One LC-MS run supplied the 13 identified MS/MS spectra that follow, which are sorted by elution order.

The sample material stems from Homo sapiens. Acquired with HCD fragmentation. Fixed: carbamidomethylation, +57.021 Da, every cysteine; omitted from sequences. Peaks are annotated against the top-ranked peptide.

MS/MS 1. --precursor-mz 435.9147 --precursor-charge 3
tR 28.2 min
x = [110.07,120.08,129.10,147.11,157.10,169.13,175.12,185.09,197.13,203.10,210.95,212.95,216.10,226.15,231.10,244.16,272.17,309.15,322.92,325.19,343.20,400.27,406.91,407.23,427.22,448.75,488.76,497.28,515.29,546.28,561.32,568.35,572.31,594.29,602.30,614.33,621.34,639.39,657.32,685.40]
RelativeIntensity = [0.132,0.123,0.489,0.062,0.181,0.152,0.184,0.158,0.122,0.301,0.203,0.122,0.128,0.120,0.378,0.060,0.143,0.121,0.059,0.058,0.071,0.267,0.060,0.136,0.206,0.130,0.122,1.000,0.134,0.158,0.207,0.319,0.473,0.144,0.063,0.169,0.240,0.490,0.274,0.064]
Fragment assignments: 175.12 y1 +R | 272.17 y2 +P | 400.27 y3 +K | 515.29 y4 +D | 572.31 y5 +G | 685.40 y6 +L | 343.20 y6++ | 448.75 y8++ +PN | 497.28 y9++ +P | 561.32 y10++ +K | 185.09 b2 +SP | 157.10 b3++ +K | 621.34 b6 +PPN | 488.76 y9-NH3++ | 226.15 int. PK | 309.15 int. PPN | 325.19 int. PNL | 594.29 int. PPNLGD
Proposed sequence: SPKPPNLGDKPR (0.99)
Molecular formula: C57H96N18O17
Precursor neutral mass: 1304.722 Da
Order not shown by the fragments: S1-P2, P5-N6

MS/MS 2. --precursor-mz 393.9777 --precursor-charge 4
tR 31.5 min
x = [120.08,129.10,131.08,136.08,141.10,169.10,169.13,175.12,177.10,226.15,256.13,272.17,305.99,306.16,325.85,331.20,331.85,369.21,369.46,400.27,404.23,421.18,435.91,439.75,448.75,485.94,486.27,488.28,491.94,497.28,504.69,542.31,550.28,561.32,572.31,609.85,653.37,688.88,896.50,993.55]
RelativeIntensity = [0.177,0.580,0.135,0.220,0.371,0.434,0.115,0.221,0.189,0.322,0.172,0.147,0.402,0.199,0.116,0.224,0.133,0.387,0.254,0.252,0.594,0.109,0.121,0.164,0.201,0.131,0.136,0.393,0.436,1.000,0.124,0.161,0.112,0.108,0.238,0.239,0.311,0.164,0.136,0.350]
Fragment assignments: 175.12 y1 +R | 272.17 y2 +P | 400.27 y3 +K | 572.31 y5 +GD | 896.50 y8 +PNL | 448.75 y8++ | 993.55 y9 +P | 497.28 y9++ | 331.85 y9+++ | 561.32 y10++ +K | 609.85 y11++ +P | 653.37 y12++ +S | 435.91 y12+++ | 688.88 y13++ +A | 491.94 y14+++ +P | 369.21 y14++++ | 488.28 y9-H2O++ | 169.13 a2 | 141.10 int. PA-CO | 169.10 int. PA | 226.15 int. PK | 256.13 int. PAS | 369.46 y14++++ 13C
Proposed sequence: VPASPKPPNLGDKPR (0.99)
Molecular formula: C70H117N21O20
Precursor neutral mass: 1571.882 Da
Order not shown by the fragments: P8-L10, G11-D12

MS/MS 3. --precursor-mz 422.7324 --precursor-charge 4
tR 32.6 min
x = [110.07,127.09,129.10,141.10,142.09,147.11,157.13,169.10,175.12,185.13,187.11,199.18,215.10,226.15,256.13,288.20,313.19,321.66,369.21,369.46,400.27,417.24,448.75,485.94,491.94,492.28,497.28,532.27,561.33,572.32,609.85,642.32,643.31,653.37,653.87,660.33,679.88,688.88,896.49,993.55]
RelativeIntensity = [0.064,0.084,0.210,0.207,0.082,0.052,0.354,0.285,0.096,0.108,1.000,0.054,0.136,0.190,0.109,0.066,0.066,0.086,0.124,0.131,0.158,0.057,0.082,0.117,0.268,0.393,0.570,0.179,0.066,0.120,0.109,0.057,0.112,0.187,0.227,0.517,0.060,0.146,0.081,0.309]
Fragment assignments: 175.12 y1 +R | 400.27 y3 +KP | 572.32 y5 +GD | 896.49 y8 +PNL | 448.75 y8++ | 993.55 y9 +P | 497.28 y9++ | 561.33 y10++ +K | 609.85 y11++ +P | 653.37 y12++ +S | 688.88 y13++ +A | 491.94 y14+++ +P | 369.21 y14++++ | 215.10 b2 +N[+0.9840]V | 679.88 y13-H2O++ | 187.11 a2 | 141.10 int. PA-CO | 169.10 int. PA | 226.15 int. PK | 256.13 int. PAS | 313.19 int. SPK | 369.46 y14++++ 13C | 492.28 y14+++ 13C | 653.87 y12++ 13C
Proposed sequence: N[+0.9840]VPASPKPPNLGDKPR (0.99)
Molecular formula: C74H122N22O23
Precursor neutral mass: 1686.900 Da
Order not shown by the fragments: N1-V2, P9-L11, G12-D13, K14-P15

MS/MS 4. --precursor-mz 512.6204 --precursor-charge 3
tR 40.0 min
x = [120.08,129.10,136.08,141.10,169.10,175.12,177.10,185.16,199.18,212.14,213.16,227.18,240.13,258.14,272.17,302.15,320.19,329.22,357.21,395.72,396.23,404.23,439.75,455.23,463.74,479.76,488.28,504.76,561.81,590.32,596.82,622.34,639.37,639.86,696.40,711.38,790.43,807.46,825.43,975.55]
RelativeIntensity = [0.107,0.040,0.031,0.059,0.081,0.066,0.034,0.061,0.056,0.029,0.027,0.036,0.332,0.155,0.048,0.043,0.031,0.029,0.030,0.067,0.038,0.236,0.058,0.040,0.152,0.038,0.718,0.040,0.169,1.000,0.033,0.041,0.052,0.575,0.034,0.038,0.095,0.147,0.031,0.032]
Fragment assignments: 175.12 y1 +R | 272.17 y2 +P | 639.37 y5 +PNR | 320.19 y5++ | 807.46 y7 +PA | 404.23 y7++ | 439.75 y8++ +A | 975.55 y9 +P | 488.28 y9++ | 561.81 y10++ +F | 590.32 y11++ +G | 639.86 y12++ +V | 696.40 y13++ +I | 258.14 b3 +GSI | 357.21 b4 +V | 622.34 y5-NH3 | 790.43 y7-NH3 | 395.72 y7-NH3++ | 479.76 y9-NH3++ | 240.13 b3-H2O | 396.23 b5-H2O | 711.38 b8-H2O | 329.22 a4 | 141.10 int. PA-CO | 169.10 int. PA | 185.16 int. IV-CO | 213.16 int. IV | 302.15 int. GFP | 120.08 Imm-F
Proposed sequence: GSIVGFPAPAPNRPR (0.99)
Molecular formula: C69H110N22O18
Precursor neutral mass: 1534.839 Da
Order not shown by the fragments: G1-S2, P9-A10, P11-R13

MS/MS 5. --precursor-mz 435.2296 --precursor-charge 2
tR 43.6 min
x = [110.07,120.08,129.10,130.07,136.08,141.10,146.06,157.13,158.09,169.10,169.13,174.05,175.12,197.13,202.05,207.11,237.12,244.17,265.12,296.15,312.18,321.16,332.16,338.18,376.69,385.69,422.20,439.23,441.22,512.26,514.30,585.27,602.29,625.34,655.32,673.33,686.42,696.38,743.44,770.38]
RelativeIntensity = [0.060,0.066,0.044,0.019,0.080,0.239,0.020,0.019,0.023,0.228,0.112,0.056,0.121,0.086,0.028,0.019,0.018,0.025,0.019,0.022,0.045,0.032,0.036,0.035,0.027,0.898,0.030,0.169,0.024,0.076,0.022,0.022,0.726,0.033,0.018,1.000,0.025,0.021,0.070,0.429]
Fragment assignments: 175.12 y1 +R | 338.18 y2 +Y | 439.23 y3 +T | 602.29 y4 +Y | 673.33 y5 +A | 770.38 y6 +P | 385.69 y6++ | 197.13 b2 +VP | 158.09 y1-NH3 | 321.16 y2-NH3 | 422.20 y3-NH3 | 585.27 y4-NH3 | 655.32 y5-H2O | 376.69 y6-H2O++ | 169.13 a2 | 141.10 int. PA-CO | 169.10 int. PA | 237.12 int. YT-CO | 265.12 int. YT | 332.16 int. PAY | 136.08 Imm-Y
Proposed sequence: VPAYTYR (0.99)
Molecular formula: C41H60N10O11
Precursor neutral mass: 868.445 Da
Order not shown by the fragments: none

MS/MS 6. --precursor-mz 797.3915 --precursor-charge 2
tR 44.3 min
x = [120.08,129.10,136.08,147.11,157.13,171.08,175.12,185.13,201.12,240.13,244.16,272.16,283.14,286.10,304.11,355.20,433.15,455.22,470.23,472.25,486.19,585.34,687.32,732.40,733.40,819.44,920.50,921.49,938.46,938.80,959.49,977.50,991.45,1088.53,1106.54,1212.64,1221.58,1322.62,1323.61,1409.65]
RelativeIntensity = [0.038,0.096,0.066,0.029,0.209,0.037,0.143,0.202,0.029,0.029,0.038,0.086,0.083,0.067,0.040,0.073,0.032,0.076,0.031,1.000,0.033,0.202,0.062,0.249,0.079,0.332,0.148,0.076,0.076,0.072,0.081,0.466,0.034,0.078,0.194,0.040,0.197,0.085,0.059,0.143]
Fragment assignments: 175.12 y1 +R | 472.25 y4 +PAE | 585.34 y5 +L | 732.40 y6 +F | 819.44 y7 +S | 977.50 y9 +GT | 1106.54 y10 +E | 1221.58 y11 +D | 1322.62 y12 +T | 1409.65 y13 +S | 185.13 b2 +AL | 272.16 b3 +S | 455.22 y4-NH3 | 959.49 y9-H2O | 1088.53 y10-H2O | 355.20 b4-H2O | 470.23 b5-H2O | 991.45 b10-H2O | 157.13 a2 | 244.16 a3 | 201.12 int. LS | 286.10 int. STD-H2O | 304.11 int. STD | 120.08 Imm-F
Proposed sequence: ALSTDEGTSFLPAER (0.99)
Molecular formula: C68H108N18O26
Precursor neutral mass: 1592.768 Da
Order not shown by the fragments: A1-L2, G7-T8, P12-E14

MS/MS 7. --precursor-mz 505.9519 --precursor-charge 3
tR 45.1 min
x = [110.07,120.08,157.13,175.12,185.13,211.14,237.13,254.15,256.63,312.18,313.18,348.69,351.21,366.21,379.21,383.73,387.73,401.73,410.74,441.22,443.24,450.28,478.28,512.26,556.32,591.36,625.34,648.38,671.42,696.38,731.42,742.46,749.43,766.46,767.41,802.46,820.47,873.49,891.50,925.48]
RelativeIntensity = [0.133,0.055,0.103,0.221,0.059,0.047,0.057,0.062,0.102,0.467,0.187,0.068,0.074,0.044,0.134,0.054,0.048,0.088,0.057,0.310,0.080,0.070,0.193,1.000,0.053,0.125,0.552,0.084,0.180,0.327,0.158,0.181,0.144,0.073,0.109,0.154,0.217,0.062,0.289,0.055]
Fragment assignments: 175.12 y1 +R | 312.18 y2 +H | 441.22 y3 +E | 512.26 y4 +A | 256.63 y4++ | 625.34 y5 +L | 313.18 y5++ | 696.38 y6 +A | 348.69 y6++ | 767.41 y7 +A | 925.48 y9 +GT | 379.21 b4 | 478.28 b5 +V | 591.36 b6 +L | 648.38 b7 +G | 749.43 b8 +T | 820.47 b9 +A | 410.74 b9++ | 891.50 b10 +A | 731.42 b8-H2O | 366.21 b8-H2O++ | 802.46 b9-H2O | 401.73 b9-H2O++ | 873.49 b10-H2O | 351.21 a4 | 450.28 a5 | 157.13 int. AL-CO | 185.13 int. AL | 237.13 int. HV | 110.07 Imm-H
Proposed sequence: GALHVLGTAALAEHR (0.99)
Molecular formula: C66H110N22O19
Precursor neutral mass: 1514.834 Da
Order not shown by the fragments: G1-H4

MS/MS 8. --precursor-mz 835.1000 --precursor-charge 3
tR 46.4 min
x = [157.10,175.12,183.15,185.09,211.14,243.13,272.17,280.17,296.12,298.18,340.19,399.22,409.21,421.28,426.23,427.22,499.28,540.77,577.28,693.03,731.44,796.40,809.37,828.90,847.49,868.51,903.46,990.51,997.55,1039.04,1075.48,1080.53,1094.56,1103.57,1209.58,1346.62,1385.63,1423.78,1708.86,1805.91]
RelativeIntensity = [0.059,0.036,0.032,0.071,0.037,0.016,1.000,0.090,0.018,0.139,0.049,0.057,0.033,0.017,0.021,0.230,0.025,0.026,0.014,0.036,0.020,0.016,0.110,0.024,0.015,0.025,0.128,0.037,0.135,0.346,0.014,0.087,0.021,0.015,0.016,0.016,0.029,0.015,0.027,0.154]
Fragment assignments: 175.12 y1 +R | 272.17 y2 +P | 1080.53 y10 | 540.77 y10++ | 1209.58 y11 +E | 828.90 y16++ | 990.51 y19++ +PLL | 1039.04 y20++ +P | 185.09 b2 +SP | 298.18 b3 +L | 427.22 b4 +Q[+0.9840] | 847.49 b8 | 1094.56 y21-H2O++ | 280.17 b3-H2O | 409.21 b4-H2O | 157.10 a2 | 399.22 a4 | 183.15 int. PL-CO | 211.14 int. PL | 243.13 int. LQ[+0.9840] | 340.19 int. PLQ[+0.9840] | 421.28 int. PPLL
Proposed sequence: SPLQ[+0.9840]PPLLGPGVHEPPEEAAVDPR (0.90)
Molecular formula: C112H175N29O36
Precursor neutral mass: 2502.278 Da
Order not shown by the fragments: S1-P2, P6-L8, G9-H13, P15-D22

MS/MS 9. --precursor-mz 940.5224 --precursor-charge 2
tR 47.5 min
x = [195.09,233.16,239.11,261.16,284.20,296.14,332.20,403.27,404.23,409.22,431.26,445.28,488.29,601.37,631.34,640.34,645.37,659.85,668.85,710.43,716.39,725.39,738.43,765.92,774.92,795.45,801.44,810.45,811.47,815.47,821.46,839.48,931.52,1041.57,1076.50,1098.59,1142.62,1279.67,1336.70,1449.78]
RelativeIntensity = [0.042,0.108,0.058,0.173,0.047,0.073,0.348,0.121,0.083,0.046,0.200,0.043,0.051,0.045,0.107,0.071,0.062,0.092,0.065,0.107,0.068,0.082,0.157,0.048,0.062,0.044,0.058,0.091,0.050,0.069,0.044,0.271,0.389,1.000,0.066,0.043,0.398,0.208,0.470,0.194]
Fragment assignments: 404.23 y4 | 645.37 y6 +QI | 815.47 y8 +AV | 1041.57 y10 +PE | 1142.62 y11 +T | 1279.67 y12 +H | 640.34 y12++ | 1336.70 y13 +G | 668.85 y13++ | 1449.78 y14 +L | 725.39 y14++ | 774.92 y15++ +V | 810.45 y16++ +A | 261.16 b2 +FI | 332.20 b3 +A | 431.26 b4 +V | 601.37 b6 +LG | 738.43 b7 +H | 839.48 b8 +T | 631.34 y12-H2O++ | 659.85 y13-H2O++ | 716.39 y14-H2O++ | 801.44 y16-H2O++ | 821.46 b8-H2O | 765.92 b15-NH3++ | 233.16 a2 | 403.27 a4 | 710.43 a7 | 931.52 precursor-H2O++ | 195.09 int. GH | 239.11 int. HT | 284.20 int. IAV | 296.14 int. GHT | 409.22 int. LGHT
Proposed sequence: FIAVLGHTPEAVQIATGR (0.99)
Molecular formula: C85H138N24O24
Precursor neutral mass: 1879.030 Da
Order not shown by the fragments: F1-I2, P9-E10, A11-V12, Q13-I14, A15-R18

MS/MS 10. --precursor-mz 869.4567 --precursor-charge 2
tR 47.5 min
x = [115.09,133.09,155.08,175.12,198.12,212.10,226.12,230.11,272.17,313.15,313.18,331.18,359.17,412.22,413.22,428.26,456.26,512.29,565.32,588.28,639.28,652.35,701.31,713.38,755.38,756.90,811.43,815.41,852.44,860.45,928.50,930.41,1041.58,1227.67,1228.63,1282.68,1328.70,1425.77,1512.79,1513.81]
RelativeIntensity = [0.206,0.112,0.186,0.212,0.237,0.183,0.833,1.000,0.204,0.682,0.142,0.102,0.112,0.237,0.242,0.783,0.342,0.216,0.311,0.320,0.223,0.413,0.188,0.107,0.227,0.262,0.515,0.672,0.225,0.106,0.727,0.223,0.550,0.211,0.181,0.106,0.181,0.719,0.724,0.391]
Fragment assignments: 175.12 y1 +R | 428.26 y4 +PVG | 565.32 y5 +H | 652.35 y6 +S | 815.41 y7 +Y | 928.50 y8 +L | 1041.58 y9 +L | 1227.67 y10 +W | 1328.70 y11 +T | 1425.77 y12 +P | 713.38 y12++ | 1512.79 y13 +S | 756.90 y13++ | 226.12 b2 +PQ | 313.15 b3 +S | 512.29 y9-H2O++ | 198.12 a2 | 860.45 precursor-H2O++
Proposed sequence: PQSPTWLLYSHPVGR (0.99)
Molecular formula: C81H120N22O21
Precursor neutral mass: 1736.899 Da
Order not shown by the fragments: P1-Q2, P12-G14

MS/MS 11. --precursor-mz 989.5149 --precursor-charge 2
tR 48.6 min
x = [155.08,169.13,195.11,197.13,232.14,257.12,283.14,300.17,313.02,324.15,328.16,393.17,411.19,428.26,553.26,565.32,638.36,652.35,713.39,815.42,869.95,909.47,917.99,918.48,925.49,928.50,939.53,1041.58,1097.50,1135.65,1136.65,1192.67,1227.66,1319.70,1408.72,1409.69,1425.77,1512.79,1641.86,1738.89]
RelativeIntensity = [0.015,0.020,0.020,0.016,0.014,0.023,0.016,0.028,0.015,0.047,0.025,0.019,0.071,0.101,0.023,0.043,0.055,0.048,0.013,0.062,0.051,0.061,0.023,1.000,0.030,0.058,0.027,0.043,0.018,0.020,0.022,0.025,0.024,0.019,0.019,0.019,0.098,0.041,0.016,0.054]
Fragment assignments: 232.14 y2 +GR | 428.26 y4 +PV | 565.32 y5 +H | 652.35 y6 +S | 815.42 y7 +Y | 928.50 y8 +L | 1041.58 y9 +L | 1227.66 y10 +W | 1425.77 y12 +PT | 713.39 y12++ | 1512.79 y13 +S | 1738.89 y15 +PQ[+0.9840] | 869.95 y15++ | 918.48 y16++ +P | 553.26 b6 | 1408.72 y12-NH3 | 909.47 y16-H2O++ | 169.13 int. PV-CO | 195.11 int. PP | 197.13 int. PV | 324.15 int. PPQ[+0.9840] | 411.19 int. PPQ[+0.9840]S
Proposed sequence: AAPPQ[+0.9840]SPTWLLYSHPVGR (0.99)
Molecular formula: C92H136N24O25
Precursor neutral mass: 1977.015 Da
Order not shown by the fragments: P4-Q5, P7-T8, P15-V16, G17-R18

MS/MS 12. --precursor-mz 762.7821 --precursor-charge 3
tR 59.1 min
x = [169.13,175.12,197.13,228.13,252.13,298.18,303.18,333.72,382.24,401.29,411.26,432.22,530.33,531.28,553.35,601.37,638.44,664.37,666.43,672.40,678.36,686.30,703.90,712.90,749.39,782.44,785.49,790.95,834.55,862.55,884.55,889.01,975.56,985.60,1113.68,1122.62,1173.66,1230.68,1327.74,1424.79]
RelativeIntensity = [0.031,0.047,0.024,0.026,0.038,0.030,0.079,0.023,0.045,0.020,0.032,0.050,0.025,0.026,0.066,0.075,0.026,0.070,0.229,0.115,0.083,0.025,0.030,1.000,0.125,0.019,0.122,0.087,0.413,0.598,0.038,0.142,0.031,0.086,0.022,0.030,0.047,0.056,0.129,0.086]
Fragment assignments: 175.12 y1 +R | 303.18 y2 +Q | 432.22 y3 +E | 531.28 y4 +V | 678.36 y5 +F | 749.39 y6 +A | 975.56 y8 +LL | 1173.66 y10 +PT | 1230.68 y11 +G | 1327.74 y12 +P | 664.37 y12++ | 1424.79 y13 +P | 712.90 y13++ | 553.35 b5 | 666.43 b6 +L | 333.72 b6++ | 382.24 b7++ +P | 862.55 b8 +V | 1113.68 b11 +PPG | 703.90 y13-H2O++ | 638.44 a6 | 834.55 a8 | 169.13 int. VP-CO | 197.13 int. VP | 252.13 int. PPG | 298.18 int. PSL | 411.26 int. PSLL
Proposed sequence: RVPSLLPVPPGPTLLAFVEQR (0.99)
Molecular formula: C107H176N28O27
Precursor neutral mass: 2285.324 Da
Order not shown by the fragments: R1-L5, P12-T13

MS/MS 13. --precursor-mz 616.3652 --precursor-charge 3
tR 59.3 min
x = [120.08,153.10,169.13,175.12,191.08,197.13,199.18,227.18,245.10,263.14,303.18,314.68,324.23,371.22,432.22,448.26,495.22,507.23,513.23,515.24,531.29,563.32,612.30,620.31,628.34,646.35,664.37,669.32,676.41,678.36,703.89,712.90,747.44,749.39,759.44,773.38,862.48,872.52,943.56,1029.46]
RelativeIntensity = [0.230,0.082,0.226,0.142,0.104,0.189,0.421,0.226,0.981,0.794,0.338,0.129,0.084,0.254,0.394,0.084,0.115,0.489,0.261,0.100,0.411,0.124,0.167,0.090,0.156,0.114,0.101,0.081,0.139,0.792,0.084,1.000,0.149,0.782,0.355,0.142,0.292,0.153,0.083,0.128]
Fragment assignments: 175.12 y1 +R | 303.18 y2 +Q | 432.22 y3 +E | 531.29 y4 +V | 678.36 y5 +F | 749.39 y6 +A | 862.48 y7 +L | 664.37 y12++ | 712.90 y13++ +P | 227.18 b2 +LL | 324.23 b3 +P | 872.52 b9 | 703.89 y13-H2O++ | 199.18 a2 | 169.13 int. PV-CO | 197.13 int. PV | 448.26 int. PVPPG | 563.32 int. PPGPTL | 120.08 Imm-F
Proposed sequence: LLPVPPGPTLLAFVEQR (0.99)
Molecular formula: C88H143N21O22
Precursor neutral mass: 1846.074 Da
Order not shown by the fragments: P6-T9